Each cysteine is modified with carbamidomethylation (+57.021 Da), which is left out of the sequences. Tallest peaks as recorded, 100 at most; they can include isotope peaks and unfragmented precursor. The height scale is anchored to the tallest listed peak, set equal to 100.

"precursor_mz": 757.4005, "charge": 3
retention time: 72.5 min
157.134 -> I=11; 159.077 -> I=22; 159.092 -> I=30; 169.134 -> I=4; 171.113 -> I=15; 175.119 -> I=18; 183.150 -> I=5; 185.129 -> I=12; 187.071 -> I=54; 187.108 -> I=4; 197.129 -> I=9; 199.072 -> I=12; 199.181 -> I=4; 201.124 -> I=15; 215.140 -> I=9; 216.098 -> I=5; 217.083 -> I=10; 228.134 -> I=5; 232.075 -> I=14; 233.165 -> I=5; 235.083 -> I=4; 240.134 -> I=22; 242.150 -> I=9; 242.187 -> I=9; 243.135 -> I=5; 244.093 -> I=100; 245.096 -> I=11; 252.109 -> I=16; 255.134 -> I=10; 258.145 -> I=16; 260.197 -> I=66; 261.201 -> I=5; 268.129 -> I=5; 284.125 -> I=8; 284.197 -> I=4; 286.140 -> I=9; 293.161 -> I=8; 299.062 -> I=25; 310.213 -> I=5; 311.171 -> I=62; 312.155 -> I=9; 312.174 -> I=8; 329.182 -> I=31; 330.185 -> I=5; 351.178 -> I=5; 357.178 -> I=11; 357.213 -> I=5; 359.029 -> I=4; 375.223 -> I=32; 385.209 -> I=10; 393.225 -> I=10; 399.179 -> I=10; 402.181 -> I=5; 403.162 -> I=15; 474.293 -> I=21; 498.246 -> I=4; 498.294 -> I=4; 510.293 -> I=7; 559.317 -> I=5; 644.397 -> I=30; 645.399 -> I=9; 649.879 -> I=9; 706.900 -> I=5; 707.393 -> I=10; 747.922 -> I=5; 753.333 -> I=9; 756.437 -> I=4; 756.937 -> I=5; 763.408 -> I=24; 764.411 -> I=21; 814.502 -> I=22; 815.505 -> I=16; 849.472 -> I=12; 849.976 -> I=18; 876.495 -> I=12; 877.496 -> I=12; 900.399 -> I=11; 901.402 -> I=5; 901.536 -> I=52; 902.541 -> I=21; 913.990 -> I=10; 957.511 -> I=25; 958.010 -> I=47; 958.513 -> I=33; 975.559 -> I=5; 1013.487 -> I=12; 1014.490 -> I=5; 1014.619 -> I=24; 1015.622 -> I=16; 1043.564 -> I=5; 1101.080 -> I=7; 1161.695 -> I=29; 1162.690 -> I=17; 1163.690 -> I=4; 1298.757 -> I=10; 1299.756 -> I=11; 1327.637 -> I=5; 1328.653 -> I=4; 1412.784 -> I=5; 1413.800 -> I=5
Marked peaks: y2 +LK 260.197, y3 +D 375.223, y4 +V 474.293, y6 +GL 644.397, y8 +GL 814.502, y9 +S 901.536, y10 +I 1014.619, y11 +F 1161.695, y12 +H 1298.757, y12^2 649.879, y13 +N 1412.784, y13^2 706.900, y15^2 +WV 849.472, y16^2 +E 913.990, y17^2 +S 957.511, b2 +AD 187.071, b3 +G 244.093, b4 +L 357.178, y2-H2O 242.187, y3-H2O 357.213, y14-NH3^2 747.922, a2 159.077, a3 216.098, a4 329.182, internal-GL 171.113, internal-SE-H2O 199.072, internal-LS 201.124, internal-SE 217.083, internal-GLG 228.134, internal-GLS-H2O 240.134, internal-NH 252.109, internal-GLS 258.145, internal-LGL 284.197, internal-DGL 286.140, internal-VNH 351.178, internal-GLVD 385.209, internal-NHF 399.179, internal-SEW 403.162, internal-VNHF 498.246, Imm-W 159.092, b3 isotope 245.096, y2 isotope 261.201, a4 isotope 330.185, y6 isotope 645.399, y8 isotope 815.505, y15^2 isotope 849.976, y9 isotope 902.541, y17^2 isotope 958.010, y17^2 2nd isotope 958.513, y10 isotope 1015.622, y11 isotope 1162.690, y11 2nd isotope 1163.690, y12 isotope 1299.756
Best hit: ADGLSEWVNHFISGLGLVDLK
Confidence in the match: near certain, 99%
PTMs: none | Formula: C104H160N26O31 | Precursor error: +2.4 ppm | Organism: Aliivibrio salmonicida | Measured neutral mass: 2269.180 Da

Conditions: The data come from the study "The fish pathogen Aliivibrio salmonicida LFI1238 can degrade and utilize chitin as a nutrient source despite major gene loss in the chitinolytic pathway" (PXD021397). The sample derives from Aliivibrio salmonicida LFI1238. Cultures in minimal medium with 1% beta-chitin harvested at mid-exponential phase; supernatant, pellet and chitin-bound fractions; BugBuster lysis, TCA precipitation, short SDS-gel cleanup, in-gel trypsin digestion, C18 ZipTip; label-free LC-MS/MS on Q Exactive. Sample conditions: strain: LFI1238; medium: minimal medium with 1% beta-chitin as sole carbon source; time: mid-exponential phase. Cleavage enzyme: trypsin. The instrument in this experiment was Q Exactive; ions were fragmented by HCD.